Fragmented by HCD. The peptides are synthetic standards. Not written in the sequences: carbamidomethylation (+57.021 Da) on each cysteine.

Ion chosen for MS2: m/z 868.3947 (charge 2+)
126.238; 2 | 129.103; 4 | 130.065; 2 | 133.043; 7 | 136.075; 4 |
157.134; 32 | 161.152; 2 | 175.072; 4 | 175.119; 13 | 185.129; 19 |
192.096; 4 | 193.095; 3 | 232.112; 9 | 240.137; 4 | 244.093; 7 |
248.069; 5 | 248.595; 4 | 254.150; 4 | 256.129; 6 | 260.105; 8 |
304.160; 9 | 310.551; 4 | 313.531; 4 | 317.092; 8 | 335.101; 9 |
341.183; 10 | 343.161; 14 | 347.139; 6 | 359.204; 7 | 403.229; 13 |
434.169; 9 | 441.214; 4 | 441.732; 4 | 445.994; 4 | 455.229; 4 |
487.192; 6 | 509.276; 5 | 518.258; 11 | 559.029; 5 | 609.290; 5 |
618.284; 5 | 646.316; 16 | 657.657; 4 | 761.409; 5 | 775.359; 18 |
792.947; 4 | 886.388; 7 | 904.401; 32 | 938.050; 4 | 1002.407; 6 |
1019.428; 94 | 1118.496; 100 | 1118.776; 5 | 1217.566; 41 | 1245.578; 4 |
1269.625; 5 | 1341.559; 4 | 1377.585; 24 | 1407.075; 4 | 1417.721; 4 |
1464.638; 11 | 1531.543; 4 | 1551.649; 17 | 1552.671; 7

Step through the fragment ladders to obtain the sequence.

The precursor, m/z 868.3947 with charge state 2+, has neutral mass 1734.775 Da.

y-ion series, C-terminus onward, starting at 19.018 (water plus a proton):
y1 175.119: +156.101 = R
y2 304.160: +129.041 = E
y3 403.229: +99.069 = V
y4 518.258: +115.029 = D
y5 646.316: +128.058 = Q
y6 775.359: +129.043 = E
y7 904.401: +129.042 = E
y8 1019.428: +115.027 = D
y9 1118.496: +99.068 = V
y10 1217.566: +99.070 = V
y11 1377.585: +160.019 = C(+57.02)
y13 1551.649: +174.064 = perhaps S + S
Gap between the last y ion and the whole peptide (MH+): 184.13 = maybe A + L/I; order not shown

b series, read from the N-terminus, starting from a proton (1.007):
b2 185.129: +184.122 = maybe A + L/I; order not shown
b? 618.284: +433.155 = an unread stretch

Sequence with mass gaps: [184.122][174.064]CVVDEEQDVER.

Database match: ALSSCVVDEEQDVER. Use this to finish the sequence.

- AL: calculated 184.121, observed 184.122
- SS: calculated 174.064, observed 174.064
Whole peptide: calculated 1734.773 Da, measured 1734.775.

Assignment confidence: 99%
Annotated peaks: 133.043 (imm(C(cam))), 157.134 (a2), 175.072 (internal-SS), 175.119 (y1), 185.129 (b2), 232.112 (internal-CV-CO), 244.093 (internal-QD), 248.069 (internal-SC), 254.150 (b3-H2O), 260.105 (internal-CV), 304.160 (y2), 317.092 (internal-SSC-H2O), 335.101 (internal-SSC), 341.183 (b4-H2O), 343.161 (internal-QDV), 347.139 (internal-SCV), 403.229 (y3), 434.169 (internal-SSCV), 518.258 (y4), 609.290 (y10 2+), 618.284 (b6), 646.316 (y5), 775.359 (y6), 886.388 (y7-H2O), 904.401 (y7), 1002.407 (y8-NH3), 1019.428 (y8), 1118.496 (y9), 1217.566 (y10), 1377.585 (y11), 1464.638 (y12), 1551.649 (y13)